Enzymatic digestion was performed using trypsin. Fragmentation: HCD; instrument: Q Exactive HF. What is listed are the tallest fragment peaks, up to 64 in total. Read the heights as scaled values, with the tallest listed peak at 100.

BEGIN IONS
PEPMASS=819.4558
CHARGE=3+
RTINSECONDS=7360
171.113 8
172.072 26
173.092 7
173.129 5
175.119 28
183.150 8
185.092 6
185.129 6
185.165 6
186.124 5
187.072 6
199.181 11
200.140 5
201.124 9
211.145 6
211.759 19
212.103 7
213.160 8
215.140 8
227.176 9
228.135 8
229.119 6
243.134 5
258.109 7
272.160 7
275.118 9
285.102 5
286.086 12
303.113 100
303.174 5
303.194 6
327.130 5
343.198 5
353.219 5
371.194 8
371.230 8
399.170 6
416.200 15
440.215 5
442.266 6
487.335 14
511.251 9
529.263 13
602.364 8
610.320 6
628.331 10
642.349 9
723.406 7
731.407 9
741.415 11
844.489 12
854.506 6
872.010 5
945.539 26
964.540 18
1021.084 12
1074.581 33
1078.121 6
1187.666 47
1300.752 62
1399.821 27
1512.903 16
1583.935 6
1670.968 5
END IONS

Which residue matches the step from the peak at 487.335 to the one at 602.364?
The match is aspartate (D): gap 115.029, residue mass 115.027.

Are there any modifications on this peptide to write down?
The answer is no.

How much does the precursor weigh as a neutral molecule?
Using (m/z − 1.00728) × 3, the mass is 2455.346 Da.

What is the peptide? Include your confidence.
NGMIIGEASALVILETLEDALKR [very high]

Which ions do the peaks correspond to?
175.119 = y1 | 487.335 = y4 | 602.364 = y5 | 731.407 = y6 | 844.489 = y7 | 945.539 = y8 | 1074.581 = y9 | 1187.666 = y10 | 1300.752 = y11 | 1399.821 = y12 | 1512.903 = y13 | 1583.935 = y14 | 1670.968 = y15 | 964.540 = y18++ | 1021.084 = y19++ | 172.072 = b2 | 303.113 = b3 | 416.200 = b4 | 200.140 = y3-NH3++ | 285.102 = b3-H2O | 286.086 = b3-NH3 | 399.170 = b4-NH3 | 275.118 = a3 | 171.113 = internal IG | 185.129 = internal AL | 185.165 = internal LV-CO | 187.072 = internal GE | 199.181 = internal II-CO | 213.160 = internal LV | 215.140 = internal TL | 227.176 = internal II | 243.134 = internal LE | 258.109 = internal GEA | 272.160 = internal SAL | 343.198 = internal ASAL | 371.194 = internal IGEA | 371.230 = internal SALV

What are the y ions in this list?
y1, y4, y5, y6, y7, y8, y9, y10, y11, y12, y13, y14, y15, y18 and y19.

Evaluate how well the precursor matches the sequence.
Compared with the calculated m/z (819.4525), the error amounts to +4.1 ppm.